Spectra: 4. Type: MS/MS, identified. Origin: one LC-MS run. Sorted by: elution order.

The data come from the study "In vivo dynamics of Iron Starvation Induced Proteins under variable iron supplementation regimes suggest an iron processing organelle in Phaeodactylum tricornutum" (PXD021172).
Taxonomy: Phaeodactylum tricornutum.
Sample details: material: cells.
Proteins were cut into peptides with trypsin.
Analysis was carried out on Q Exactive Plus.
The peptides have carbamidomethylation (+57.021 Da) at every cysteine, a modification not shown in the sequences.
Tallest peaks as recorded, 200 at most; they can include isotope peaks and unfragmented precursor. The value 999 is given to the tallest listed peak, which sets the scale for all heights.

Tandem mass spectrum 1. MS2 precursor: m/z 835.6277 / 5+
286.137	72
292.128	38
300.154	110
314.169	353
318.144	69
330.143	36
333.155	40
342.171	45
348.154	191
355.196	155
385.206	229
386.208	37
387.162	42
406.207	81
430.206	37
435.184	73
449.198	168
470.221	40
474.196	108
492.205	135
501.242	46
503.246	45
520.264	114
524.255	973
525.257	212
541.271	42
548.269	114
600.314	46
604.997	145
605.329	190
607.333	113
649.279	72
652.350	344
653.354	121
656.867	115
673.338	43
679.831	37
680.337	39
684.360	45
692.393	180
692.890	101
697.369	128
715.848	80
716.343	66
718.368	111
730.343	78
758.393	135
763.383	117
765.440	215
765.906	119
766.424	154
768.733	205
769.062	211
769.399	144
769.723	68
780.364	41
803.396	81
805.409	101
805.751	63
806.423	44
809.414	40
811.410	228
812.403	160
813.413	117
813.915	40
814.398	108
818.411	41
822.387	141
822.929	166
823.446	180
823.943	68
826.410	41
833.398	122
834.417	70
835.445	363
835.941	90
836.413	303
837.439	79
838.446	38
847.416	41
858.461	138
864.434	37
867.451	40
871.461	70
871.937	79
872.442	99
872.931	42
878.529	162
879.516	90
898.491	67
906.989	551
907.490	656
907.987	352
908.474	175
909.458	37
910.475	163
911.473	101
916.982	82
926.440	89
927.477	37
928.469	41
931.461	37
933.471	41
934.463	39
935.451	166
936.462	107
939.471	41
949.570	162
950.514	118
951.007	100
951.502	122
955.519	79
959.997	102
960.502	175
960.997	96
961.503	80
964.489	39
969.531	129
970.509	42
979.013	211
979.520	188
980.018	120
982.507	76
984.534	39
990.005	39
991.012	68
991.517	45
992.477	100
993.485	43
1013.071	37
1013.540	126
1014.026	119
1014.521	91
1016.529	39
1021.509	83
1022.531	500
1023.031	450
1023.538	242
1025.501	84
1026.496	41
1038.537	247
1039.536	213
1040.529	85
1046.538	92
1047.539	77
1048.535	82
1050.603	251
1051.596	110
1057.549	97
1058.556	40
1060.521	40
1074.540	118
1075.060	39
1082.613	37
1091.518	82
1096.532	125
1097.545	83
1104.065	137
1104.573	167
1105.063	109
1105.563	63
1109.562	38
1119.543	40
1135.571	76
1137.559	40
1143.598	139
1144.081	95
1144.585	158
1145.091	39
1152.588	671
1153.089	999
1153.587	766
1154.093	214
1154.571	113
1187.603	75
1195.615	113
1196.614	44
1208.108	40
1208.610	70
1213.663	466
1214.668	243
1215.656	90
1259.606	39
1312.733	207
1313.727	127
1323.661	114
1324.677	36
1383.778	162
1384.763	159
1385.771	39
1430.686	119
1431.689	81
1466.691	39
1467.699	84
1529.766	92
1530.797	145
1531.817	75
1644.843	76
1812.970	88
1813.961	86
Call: ALEAYGLDPEKWGVNVQPYSGSPANFAVYTALLKPHDR 99%
Formula: C192H285N49O56 | Calculated mass: 4173.0960 Da | Matched intensity: 62% | Bond coverage: 25 of 37 | Protein: Serine hydroxymethyltransferase (PTTT1_LOCUS44092, A0A8J9TKJ8)
Explained peaks: y21^2+i 1153.089; y4 524.255; y21^2+2i 1153.587; y21^2 1152.588; y16^2+i 907.490; y16^2 906.989; y19^2 1022.531; y10 1213.663; y19^2+i 1023.031; b3 314.169; y16^2+2i 907.987; y5 652.350; y9 1050.603; y10+i 1214.668; y19^2+2i 1023.538; b4 385.206; y22^3 811.410; y6 765.440; y21^2+3i 1154.093; y4+i 525.257; y21^3+i 769.062; y18^2 979.013; y11 1312.733; y21^3 768.733; internal PYS 348.154; y16^3+i 605.329; y18^2+i 979.520; y12^2 692.393; internal YGLD 449.198; y20^2+i 1104.573; y8 949.570; y7 878.529; y12 1383.778; y21-NH3^2+i 1144.585; internal PEK 355.196; y16^3 604.997; y21^3+2i 769.399; y21-H2O^2 1143.598; y15^2 858.461; y20^2 1104.065; internal PYSGS 492.205; internal PEKWGV 697.369; y11+i 1313.727; y19-H2O^2 1013.540; b8 833.398; y17^2+2i 951.502; y5+i 653.354; y18^2+2i 980.018; y19-NH3^2 1014.026; b13 1430.686; y17^2 950.514; y11^2 656.867; b5 548.269; y10^2 607.333; b7 718.368; a8 805.409; y12^2+i 692.890; y17^2+i 951.007; b16^2+i 872.442; y21-NH3^2 1144.081; b14 1529.766; y19-NH3^2+i 1014.521; y16 1812.970; y16+i 1813.961; b13+i 1431.689; b13^2 715.848; b16^2 871.937; b11 1187.603; internal GLD 286.137; y22-NH3^2+i 1208.610; internal PANFAV 600.314; internal EKWG 501.242; y18-NH3^2 970.509; internal PEKW 541.271; internal ANF 333.155; internal DPEK 470.221; y22-NH3^2 1208.108; y21-NH3^2+2i 1145.091; internal AYG 292.128; internal PANF 430.206; b4+i 386.208; internal PYS-H2O 330.143

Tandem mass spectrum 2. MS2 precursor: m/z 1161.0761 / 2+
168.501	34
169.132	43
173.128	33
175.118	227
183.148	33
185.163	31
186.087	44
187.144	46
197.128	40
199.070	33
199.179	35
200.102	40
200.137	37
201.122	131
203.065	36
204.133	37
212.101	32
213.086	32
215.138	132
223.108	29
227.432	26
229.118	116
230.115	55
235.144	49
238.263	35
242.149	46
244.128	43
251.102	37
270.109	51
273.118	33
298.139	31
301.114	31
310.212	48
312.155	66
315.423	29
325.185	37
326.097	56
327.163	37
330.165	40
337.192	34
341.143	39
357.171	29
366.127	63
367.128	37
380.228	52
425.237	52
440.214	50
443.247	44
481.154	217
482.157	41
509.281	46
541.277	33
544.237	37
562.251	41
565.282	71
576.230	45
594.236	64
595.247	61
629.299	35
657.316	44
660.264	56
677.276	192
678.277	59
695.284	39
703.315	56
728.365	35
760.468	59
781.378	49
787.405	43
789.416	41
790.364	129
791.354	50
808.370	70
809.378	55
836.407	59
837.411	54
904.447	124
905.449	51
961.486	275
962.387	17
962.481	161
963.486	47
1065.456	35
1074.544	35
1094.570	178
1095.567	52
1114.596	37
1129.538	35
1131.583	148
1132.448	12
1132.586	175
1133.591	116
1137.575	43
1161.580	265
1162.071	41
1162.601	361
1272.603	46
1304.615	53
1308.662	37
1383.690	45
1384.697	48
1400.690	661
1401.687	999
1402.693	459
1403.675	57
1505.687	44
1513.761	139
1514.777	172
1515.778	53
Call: DSYDITLLPGDGIGPEITESTK 99%
Formula: C101H161N23O39 | Calculated mass: 2320.1322 Da | Matched intensity: 52% | Bond coverage: 11 of 21 | Protein: Isopropylmalate dehydrogenase-like domain-containing protein (PTTT1_LOCUS8286, A0A8J9S3R3)
Explained peaks: y14+i 1401.687; y14 1400.690; y14+2i 1402.693; y9 961.486; b4 481.154; b6-H2O 677.276; y11+i 1132.586; y9+i 962.481; y11 1131.583; y15 1513.761; b7-H2O 790.364; y8 904.447; y11+2i 1133.591; y5 565.282; b7 808.370; internal DIT-H2O 312.155; b5 594.236; b3 366.127; b6-H2O+i 678.277; b7+i 809.378; internal PGD 270.109; y8+i 905.449; internal PGDGI 440.214; y9+2i 963.486; b5-H2O 576.230; internal DITL 443.247; b4+i 482.157; internal DIT 330.165; b6 695.284; internal GIGP 325.185; b2 203.065

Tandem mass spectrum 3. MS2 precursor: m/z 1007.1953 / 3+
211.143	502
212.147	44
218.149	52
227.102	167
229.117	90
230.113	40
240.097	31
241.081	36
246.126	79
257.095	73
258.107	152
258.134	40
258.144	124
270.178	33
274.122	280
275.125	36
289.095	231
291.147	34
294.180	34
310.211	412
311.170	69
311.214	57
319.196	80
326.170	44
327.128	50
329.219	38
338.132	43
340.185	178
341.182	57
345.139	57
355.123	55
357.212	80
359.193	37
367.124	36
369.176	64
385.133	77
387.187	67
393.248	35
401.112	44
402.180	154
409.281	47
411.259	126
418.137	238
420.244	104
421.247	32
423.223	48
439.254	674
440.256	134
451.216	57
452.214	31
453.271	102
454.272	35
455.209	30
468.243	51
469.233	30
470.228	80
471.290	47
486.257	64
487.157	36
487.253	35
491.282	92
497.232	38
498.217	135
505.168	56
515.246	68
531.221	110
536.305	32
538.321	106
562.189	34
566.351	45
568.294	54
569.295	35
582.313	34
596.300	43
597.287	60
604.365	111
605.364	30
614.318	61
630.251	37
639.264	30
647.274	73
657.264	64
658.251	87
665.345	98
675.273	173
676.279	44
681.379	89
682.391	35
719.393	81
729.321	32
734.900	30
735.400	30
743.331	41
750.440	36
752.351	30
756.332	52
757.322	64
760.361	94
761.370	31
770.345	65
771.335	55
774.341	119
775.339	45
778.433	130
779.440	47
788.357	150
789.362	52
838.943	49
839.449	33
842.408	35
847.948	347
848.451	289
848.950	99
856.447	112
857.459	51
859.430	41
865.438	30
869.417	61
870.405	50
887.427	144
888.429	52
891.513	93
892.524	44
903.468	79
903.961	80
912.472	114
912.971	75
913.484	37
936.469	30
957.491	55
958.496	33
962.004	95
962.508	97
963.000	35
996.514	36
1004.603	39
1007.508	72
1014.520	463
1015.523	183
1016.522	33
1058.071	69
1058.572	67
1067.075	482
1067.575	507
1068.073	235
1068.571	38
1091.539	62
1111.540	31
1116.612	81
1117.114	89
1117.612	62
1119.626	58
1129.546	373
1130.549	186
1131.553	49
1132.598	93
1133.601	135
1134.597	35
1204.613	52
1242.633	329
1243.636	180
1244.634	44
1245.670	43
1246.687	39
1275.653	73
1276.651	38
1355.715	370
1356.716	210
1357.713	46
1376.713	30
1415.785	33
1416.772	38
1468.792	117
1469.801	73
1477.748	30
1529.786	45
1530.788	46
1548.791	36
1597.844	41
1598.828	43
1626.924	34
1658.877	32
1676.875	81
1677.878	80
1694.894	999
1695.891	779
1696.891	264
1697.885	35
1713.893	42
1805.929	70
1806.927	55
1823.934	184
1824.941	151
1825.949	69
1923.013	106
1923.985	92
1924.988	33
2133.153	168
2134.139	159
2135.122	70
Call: ICQESGLVPIVEPEILIDGTHDLATTAK 99%
Formula: C132H219N33O45S | Calculated mass: 3018.5584 Da | Matched intensity: 77% | Bond coverage: 23 of 27 | Protein: Fructose-bisphosphate aldolase (PTTT1_LOCUS32961, A0A8J9TRB0)
Explained peaks: y16 1694.894; y16+i 1695.891; internal PIVE 439.254; y20^2+i 1067.575; internal PI 211.143; y20^2 1067.075; y10 1014.520; internal LVP 310.211; y11 1129.546; y13 1355.715; y16^2 847.948; y12 1242.633; y16^2+i 848.451; b2 274.122; y16+2i 1696.891; internal CQE 418.137; y20^2+2i 1068.073; internal CQ 289.095; y13+i 1356.716; y11+i 1130.549; y17 1823.934; y10+i 1015.523; y12+i 1243.636; internal PEI 340.185; b6 675.273; y20 2133.153; internal EP 227.102; y20+i 2134.139; b3 402.180; internal QE 258.107; y17+i 1824.941; b7 788.357; b8 887.427; internal PIVE+i 440.256; internal SGL 258.144; y14 1468.792; y17^2 912.472; y8 856.447; y6 604.365; b4 531.221; y18 1923.013; y4 420.244; internal PEIL 453.271; y16^2+2i 848.950; internal PIVEPE 665.345; y18^2+i 962.508; y18^2 962.004; a7 760.361; y5 491.282; internal VE 229.117; y21^2+i 1117.114; internal PEILID 681.379; b6-NH3 658.251; y16-H2O 1676.875; y21^2 1116.612; y7 719.393; internal SGLV 357.212; y3 319.196; y16-H2O+i 1677.878; y17-H2O^2 903.468; a2 246.126; y17^2+i 912.971; y14+i 1469.801; y17-H2O 1805.929; y17+2i 1825.949; y20-H2O^2 1058.071; y20-H2O^2+i 1058.572; internal ESGL 387.187; b7-H2O 770.345; b6-H2O 657.264; y21^2+2i 1117.612; b8-H2O 869.417; internal QES 345.139; internal LVP+i 311.214; internal CQES 505.168; y17-H2O+i 1806.927; b7-NH3 771.335; y9 957.491; y2 218.149; b8+i 888.429; b7+i 789.362; y8+i 857.459; b8-NH3 870.405; internal QES-H2O 327.128; y11+2i 1131.553; y16-H2O^2 838.943; internal VPIV 409.281; y13+2i 1357.713; internal PEILI 566.351; internal VEP 326.170; b6+i 676.279; y12+2i 1244.634; internal PI+i 212.147; a8 859.430; y15 1597.844; internal QE-CO 230.113; y20^2+3i 1068.571; b2+i 275.125; y10-H2O 996.514; y16+3i 1697.885; internal PEIL+i 454.272; y10+2i 1016.522; y16-H2O^2+i 839.449; internal GLV 270.178; y9+i 958.496; y4+i 421.247; internal PIVEP 536.305; internal QE-H2O 240.097; a7+i 761.370; y11-H2O 1111.540; y14^2+i 735.400; y6+i 605.364; y14^2 734.900

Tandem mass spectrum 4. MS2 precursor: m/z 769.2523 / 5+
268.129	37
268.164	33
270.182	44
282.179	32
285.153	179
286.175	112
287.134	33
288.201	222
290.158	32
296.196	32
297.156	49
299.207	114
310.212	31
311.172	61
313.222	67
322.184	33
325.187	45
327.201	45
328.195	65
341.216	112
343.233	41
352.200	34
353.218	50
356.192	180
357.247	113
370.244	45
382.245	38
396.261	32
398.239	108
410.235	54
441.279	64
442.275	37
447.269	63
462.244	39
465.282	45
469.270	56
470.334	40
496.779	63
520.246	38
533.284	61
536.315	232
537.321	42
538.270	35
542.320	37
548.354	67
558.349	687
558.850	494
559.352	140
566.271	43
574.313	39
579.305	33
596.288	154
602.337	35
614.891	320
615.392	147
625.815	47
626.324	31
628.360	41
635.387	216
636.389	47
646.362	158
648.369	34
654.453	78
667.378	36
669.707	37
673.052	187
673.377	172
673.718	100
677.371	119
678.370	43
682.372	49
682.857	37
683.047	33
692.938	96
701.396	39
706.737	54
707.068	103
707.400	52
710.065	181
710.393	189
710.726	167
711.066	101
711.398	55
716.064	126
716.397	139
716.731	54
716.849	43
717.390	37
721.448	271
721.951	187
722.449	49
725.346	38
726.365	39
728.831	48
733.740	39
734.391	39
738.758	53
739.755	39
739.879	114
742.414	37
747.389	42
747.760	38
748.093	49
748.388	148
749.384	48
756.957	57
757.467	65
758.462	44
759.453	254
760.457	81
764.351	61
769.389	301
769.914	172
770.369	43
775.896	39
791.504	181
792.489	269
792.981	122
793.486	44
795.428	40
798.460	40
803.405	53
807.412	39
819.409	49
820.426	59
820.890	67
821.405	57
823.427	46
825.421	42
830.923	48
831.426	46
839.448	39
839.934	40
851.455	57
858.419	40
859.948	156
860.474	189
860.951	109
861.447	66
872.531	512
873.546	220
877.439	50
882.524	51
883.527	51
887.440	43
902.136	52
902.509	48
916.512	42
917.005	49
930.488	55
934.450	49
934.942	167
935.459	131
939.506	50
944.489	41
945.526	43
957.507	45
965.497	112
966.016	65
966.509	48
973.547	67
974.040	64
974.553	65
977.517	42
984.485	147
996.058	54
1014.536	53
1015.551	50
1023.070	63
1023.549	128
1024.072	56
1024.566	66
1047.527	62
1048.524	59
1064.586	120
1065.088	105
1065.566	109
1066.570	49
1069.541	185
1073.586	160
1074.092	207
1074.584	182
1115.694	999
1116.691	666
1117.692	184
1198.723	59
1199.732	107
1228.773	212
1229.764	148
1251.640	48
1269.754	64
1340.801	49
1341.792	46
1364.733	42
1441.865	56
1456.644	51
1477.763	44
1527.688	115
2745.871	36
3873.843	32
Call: HITLAVKNDEELNKLLGGVTIAAGGVLPNIHAILLPK 99%
Formula: C175H297N47O49 | Calculated mass: 3841.2193 Da | Matched intensity: 45% | Bond coverage: 23 of 36 | Protein: Histone H2A (PTTT1_LOCUS54845, A0A8J9X9J9)
Explained peaks: y10 1115.694; y10^2 558.349; y10+i 1116.691; y10^2+i 558.850; y11^2 614.891; y14^2 721.448; y16^2 792.489; b5 536.315; b6 635.387; y11 1228.773; b20^2+i 1074.092; y14^2+i 721.951; y10+2i 1117.692; b20^2+2i 1074.584; y7 791.504; internal AGGV 285.153; b20^2 1073.586; internal PNIHAI 646.362; y11^2+i 615.392; y10^2+2i 559.352; b20^3+i 716.397; b20^3 716.064; b20-H2O^2 1064.586; internal AVK 299.207; y3 357.247; internal TLA 286.175; internal LLGG 341.216; b20-H2O^2+i 1065.088; y13^2 692.938; y6 654.453; b18^2 973.547; b18^2+i 974.040; b9^2 496.779; b4-H2O 447.269; b19^2 1023.070; internal PNIHA 533.284; b15-NH3^2 851.455; y15^2 756.957; y14 1441.865; b20^3+2i 716.731; b12^2 682.372; b16^2+i 917.005; y14^2+2i 722.449; b6+i 636.389; b11^2 625.815; internal LPN 325.187; b4 465.282; internal LGGV 327.201; internal GVL 270.182; b13 1477.763; b5+i 537.321; b16^2 916.512; y4 470.334; internal PNIH 462.244; b7^2 382.245; b3 352.200; internal TLA-H2O 268.164; internal IHA 322.184; y7^2 396.261; internal VLP 310.212